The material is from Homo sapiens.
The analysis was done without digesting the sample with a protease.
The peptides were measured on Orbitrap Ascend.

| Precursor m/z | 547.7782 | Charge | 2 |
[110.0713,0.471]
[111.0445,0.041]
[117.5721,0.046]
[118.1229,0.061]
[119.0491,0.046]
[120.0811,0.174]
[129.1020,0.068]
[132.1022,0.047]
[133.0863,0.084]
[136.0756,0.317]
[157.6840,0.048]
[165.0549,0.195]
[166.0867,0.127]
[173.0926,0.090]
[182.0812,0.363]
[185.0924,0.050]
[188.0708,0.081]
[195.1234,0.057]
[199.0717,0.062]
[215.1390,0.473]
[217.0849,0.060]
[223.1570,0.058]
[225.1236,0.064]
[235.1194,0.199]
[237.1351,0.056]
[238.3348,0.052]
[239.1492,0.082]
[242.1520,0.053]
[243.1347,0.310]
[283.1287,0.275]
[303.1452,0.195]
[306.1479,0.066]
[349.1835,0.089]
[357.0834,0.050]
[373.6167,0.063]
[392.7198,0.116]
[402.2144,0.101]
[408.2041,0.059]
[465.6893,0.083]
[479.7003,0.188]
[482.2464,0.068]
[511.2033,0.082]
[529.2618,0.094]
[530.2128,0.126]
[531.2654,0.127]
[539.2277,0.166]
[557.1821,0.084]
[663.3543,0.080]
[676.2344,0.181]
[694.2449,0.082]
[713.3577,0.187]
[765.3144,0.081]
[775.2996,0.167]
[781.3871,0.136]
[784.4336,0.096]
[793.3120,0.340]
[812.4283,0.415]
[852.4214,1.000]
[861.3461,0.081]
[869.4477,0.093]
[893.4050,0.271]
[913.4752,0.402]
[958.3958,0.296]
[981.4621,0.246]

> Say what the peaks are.
852.4214 -> y7 | 215.1390 -> a2 | 812.4283 -> b7 | 913.4752 -> b8 | 182.0812 -> y1 | 136.0756 -> imm. Y | 243.1347 -> b2 | 283.1287 -> y2 | 981.4621 -> y8 | 713.3577 -> b6 | 781.3871 -> y6 | 784.4336 -> a7 | 225.1236 -> b2-18

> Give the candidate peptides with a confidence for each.
LEAQRDVTY (very strong, 99%)
Probable co-eluting peptide: HPNDDDVHF (2+), giving 166.0867 -> y1 | 235.1194 -> b2 | 303.1452 -> y2 | 402.2144 -> y3 | 694.2449 -> b6 | 793.3120 -> b7 | 958.3958 -> y8